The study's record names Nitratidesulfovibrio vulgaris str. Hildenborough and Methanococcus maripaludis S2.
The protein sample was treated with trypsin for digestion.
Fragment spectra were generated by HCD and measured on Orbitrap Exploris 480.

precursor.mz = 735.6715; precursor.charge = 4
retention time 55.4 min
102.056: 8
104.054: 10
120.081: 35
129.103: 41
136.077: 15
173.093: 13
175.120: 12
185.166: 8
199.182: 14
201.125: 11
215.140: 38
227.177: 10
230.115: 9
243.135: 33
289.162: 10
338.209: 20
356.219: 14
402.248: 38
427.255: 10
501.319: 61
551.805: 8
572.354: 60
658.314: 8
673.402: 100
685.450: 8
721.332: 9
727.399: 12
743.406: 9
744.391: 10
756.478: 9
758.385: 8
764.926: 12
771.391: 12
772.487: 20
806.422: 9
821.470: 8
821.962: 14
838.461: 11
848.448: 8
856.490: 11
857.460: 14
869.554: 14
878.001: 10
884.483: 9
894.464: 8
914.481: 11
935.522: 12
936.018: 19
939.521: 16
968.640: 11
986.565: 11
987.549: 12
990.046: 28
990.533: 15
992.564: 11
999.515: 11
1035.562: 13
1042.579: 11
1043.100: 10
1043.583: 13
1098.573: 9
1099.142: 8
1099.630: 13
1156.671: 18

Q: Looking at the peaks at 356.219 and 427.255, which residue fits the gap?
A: Between the peaks lies a gap of 71.036, matching alanine (A), for which the residue mass is 71.037.

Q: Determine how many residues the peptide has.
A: 27 residues in total.

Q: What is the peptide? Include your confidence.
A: ELIASTQLTIDLLDEKGLDVVTAVINR
Certainty: high

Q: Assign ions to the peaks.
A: a1 102.056, int. TA 173.093, y1 175.120, int. LI-28 199.182, int. VT 201.125, a2 215.140, int. LI 227.177, int. TQ 230.115, b2 243.135, y2 289.162, b3-18 338.209, b3 356.219, y3 402.248, b4 427.255, y4 501.319, y5 572.354, y6 673.402, b7 743.406, y14^2+ 764.926, y15^2+ 821.470, y23^3+ 838.461, b8 856.490, y16^2+ 878.001, y17^2+ 935.522, y17^2+ M+1 936.018, b9-18 939.521, y9 986.565, y19^2+ 1042.579, y20^2+ 1099.142, y10 1099.630, y11 1156.671

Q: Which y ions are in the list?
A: y1, y2, y3, y4, y5, y6, y9, y10, y11, y14, y15, y16, y17, y19, y20 and y23.

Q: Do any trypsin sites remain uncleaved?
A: 1, C-terminal to K16.